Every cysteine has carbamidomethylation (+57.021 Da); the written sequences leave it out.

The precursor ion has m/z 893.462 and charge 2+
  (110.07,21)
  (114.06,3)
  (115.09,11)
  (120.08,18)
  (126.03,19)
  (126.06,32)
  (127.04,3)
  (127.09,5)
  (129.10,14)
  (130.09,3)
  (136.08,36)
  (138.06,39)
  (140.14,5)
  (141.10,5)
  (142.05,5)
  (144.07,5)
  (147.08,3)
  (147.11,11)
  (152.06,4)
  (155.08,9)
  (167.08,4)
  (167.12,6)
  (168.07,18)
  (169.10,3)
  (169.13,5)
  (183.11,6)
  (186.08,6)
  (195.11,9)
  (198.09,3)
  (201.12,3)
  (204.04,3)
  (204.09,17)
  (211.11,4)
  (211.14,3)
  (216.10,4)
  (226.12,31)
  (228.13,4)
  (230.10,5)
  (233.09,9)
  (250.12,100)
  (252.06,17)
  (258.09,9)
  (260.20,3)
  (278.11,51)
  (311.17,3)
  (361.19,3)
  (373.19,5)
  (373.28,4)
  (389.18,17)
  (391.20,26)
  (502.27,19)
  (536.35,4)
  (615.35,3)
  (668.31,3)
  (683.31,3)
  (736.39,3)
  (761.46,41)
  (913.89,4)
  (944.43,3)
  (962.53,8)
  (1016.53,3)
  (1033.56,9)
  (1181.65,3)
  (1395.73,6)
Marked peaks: {"y1+ +K": 147.11, "y2+ +I": 260.20, "y3+ +L": 373.28, "y4+ +Y": 536.35, "y6+ +PQ": 761.46, "y8+ +SN": 962.53, "y9+ +A": 1033.56, "y12+ +NTF": 1395.73, "b2+ +NY": 278.11, "b3+ +I": 391.20, "y1-H2O+": 129.10, "y1-NH3+": 130.09, "b3-H2O+": 373.19, "a2+": 250.12, "int NT-H2O": 198.09, "int NT": 216.10, "int PQ": 226.12, "int IN": 228.13, "int PQY": 389.18, "int PQYL": 502.27, "int PQYLI": 615.35, "immonium F": 120.08, "immonium Y": 136.08}
Putative peptide: NYINTFASNPQYLIK [0.99]
Mods: none | Molecular formula: C83H124N20O24 | Theoretical neutral mass: 1784.9097 Da | Matched intensity: 56% | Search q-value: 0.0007 | Neutral mass: 1784.909 Da

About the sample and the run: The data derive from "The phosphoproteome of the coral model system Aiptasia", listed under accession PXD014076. Derived from Exaiptasia diaphana. Conditions of this sample: material: whole anemones; extract: TiO2 phosphopeptide enrichment after high pH fractionation. Proteolysis: trypsin. Note that fragments of known charge are reported as if singly charged.